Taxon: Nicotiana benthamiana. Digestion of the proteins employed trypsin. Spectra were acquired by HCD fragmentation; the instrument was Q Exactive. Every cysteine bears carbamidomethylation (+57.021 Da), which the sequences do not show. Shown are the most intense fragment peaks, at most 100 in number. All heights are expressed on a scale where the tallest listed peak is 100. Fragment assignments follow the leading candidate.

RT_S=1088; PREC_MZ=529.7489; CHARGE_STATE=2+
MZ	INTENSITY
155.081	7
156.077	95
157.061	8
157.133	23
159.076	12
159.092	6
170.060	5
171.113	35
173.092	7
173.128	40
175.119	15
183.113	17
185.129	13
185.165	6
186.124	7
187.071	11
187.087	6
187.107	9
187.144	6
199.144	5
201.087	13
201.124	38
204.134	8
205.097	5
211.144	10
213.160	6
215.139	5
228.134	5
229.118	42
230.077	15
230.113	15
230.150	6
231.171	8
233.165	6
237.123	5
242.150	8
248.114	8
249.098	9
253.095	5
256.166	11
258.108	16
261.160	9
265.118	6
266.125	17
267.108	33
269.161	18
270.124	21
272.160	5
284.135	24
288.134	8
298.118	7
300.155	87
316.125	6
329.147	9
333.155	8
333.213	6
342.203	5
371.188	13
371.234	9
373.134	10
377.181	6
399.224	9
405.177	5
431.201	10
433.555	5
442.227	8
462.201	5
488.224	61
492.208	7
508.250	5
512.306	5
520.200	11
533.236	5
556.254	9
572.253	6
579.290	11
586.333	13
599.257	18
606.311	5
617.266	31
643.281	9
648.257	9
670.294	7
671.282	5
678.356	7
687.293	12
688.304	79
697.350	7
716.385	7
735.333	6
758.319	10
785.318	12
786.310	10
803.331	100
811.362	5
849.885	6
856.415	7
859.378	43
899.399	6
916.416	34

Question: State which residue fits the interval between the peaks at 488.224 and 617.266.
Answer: The gap is 129.042, which matches glutamate (E), residue mass 129.043.

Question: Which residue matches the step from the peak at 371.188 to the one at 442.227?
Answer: Gap 71.039: alanine (A), residue mass 71.037.

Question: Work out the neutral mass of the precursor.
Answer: 1057.483 Da. Working: subtract the proton mass 1.00728 from the m/z, then multiply by 2.

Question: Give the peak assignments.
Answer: y1 at 156.077; b3 at 256.166; int(AEG) at 258.108; y2-H2O at 266.125; y2-NH3 at 267.108; y2 at 284.135; int(ALD) at 300.155; int(GFQ) at 333.155; b4 at 371.188; int(DAEG) at 373.134; int(AEGF) at 405.177; y3 at 431.201; b5 at 442.227; int(EGFQ) at 462.201; y4 at 488.224; y5-H2O at 599.257; y5 at 617.266; y6-H2O at 670.294; y6-NH3 at 671.282; y6 at 688.304; y7-H2O at 785.318; y7-NH3 at 786.310; y7 at 803.331; y8-NH3 at 899.399; y8 at 916.416

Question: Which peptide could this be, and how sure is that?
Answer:
1. AALDAEGFQH (prob. 0.99)

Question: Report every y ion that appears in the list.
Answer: y1, y2, y3, y4, y5, y6, y7 and y8.